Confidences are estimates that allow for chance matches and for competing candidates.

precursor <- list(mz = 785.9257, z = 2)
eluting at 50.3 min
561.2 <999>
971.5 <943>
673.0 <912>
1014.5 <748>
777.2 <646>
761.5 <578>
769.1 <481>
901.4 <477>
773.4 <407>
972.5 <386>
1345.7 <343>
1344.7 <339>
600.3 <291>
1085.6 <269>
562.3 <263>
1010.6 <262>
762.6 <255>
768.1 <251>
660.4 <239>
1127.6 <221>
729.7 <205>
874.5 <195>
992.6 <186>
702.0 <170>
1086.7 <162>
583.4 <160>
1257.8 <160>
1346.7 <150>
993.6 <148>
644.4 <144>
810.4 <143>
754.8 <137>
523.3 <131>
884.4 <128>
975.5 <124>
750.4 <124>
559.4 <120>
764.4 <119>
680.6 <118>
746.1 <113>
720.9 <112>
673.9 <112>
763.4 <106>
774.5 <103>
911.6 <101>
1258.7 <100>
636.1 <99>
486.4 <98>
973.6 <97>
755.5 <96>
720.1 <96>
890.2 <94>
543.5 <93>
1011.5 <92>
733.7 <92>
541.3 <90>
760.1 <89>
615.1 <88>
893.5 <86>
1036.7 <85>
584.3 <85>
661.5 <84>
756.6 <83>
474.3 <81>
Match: IISGDNPITVSEVAR (near certain, 99%)
Modifications: none; Molecular formula: C67H115N19O24; Explained intensity: 58%; Bonds covered: 9 of 14; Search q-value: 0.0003; Order not fixed by the main ion series: G4-D5, E12-R15
Fragment assignments:
ion	m/z
y5	561.2
y9	971.5
y13^2+	673.0
prec-H2O^2+	777.2
y7	761.5
y9 13C	972.5
y13 13C	1345.7
y13	1344.7
b6	600.3
y10	1085.6
y5 13C	562.3
b10	1010.6
y7 13C	762.6
y6	660.4
y8	874.5
b10-H2O	992.6
y10 13C	1086.7
b6-NH3	583.4
y12	1257.8
b8	810.4
b9	911.6
y12 13C	1258.7
b5 or y9^2+	486.4
y10^2+	543.5
b10 13C	1011.5
b9-H2O	893.5
y6 13C	661.5
y4	474.3

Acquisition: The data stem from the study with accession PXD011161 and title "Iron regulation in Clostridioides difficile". Sample: Clostridioides difficile 050-P50-2011. Cells lysed by sonication in urea/thiourea/CHAPS buffer, acetone precipitation, SDS-PAGE with lanes cut into 10 slices, in-gel trypsin digestion; nanoLC (self-packed C18, 80 min acetic acid/acetonitrile gradient) on an Orbitrap Elite. Experimental condition: material: cells (cytoplasmic proteome); genotype: wild type; treatment: low iron; dose: 0.2 µM iron; time: exponential growth phase; medium: Clostridium difficile minimal medium (CDMM). Proteins were digested with trypsin. Acquisition details: instrument LTQ Orbitrap Elite, fragmentation CID. Expect fragment mass errors of up to 0.5 m/z.